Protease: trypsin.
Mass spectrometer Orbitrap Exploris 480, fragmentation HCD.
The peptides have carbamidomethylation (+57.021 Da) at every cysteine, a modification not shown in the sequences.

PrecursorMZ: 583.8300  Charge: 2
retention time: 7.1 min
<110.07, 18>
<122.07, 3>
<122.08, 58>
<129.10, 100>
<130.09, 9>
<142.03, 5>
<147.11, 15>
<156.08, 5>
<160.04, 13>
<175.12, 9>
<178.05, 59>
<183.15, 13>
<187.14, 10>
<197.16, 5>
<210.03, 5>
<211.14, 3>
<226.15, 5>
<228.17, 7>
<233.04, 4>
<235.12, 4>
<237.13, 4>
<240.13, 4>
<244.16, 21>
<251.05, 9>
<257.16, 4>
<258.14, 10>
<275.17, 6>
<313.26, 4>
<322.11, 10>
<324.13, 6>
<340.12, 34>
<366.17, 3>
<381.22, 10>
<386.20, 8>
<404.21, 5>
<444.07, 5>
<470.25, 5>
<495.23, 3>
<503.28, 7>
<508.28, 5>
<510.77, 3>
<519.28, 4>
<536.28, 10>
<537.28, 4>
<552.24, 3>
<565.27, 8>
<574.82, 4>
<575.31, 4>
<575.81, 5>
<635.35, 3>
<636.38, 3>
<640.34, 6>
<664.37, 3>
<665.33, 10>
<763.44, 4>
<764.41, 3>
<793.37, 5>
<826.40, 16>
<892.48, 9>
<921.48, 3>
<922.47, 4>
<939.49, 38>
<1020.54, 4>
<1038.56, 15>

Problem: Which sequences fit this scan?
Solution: KVLGEHVEQK, near certain, 99%

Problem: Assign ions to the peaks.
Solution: imm(H) at 110.07; y1-H2O+ at 129.10; y1-NH3+ at 130.09; y1+ at 147.11; b2-NH3+ at 211.14; b2+ at 228.17; y2-H2O+ at 257.16; y2-NH3+ at 258.14; y2+ at 275.17; a3+ at 313.26; internal-GEH at 324.13; internal-EHV at 366.17; y3-H2O+ at 386.20; y3+ at 404.21; y8++ at 470.25; y4+ at 503.28; b9++ at 510.77; parent-H2O++ at 574.82; parent-NH3++ at 575.31; parent-NH3++ 13C at 575.81; a6+ at 636.38; y5+ at 640.34; b6+ at 664.37; b7+ at 763.44; y7+ at 826.40; b8+ at 892.48; y8-H2O+ at 921.48; y8-NH3+ at 922.47; y8+ at 939.49; b9+ at 1020.54; y9+ at 1038.56

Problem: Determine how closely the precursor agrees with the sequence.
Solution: Calc. m/z 583.8300, error -0.1 ppm.

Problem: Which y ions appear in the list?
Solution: y1, y2, y3, y4, y5, y7, y8 and y9.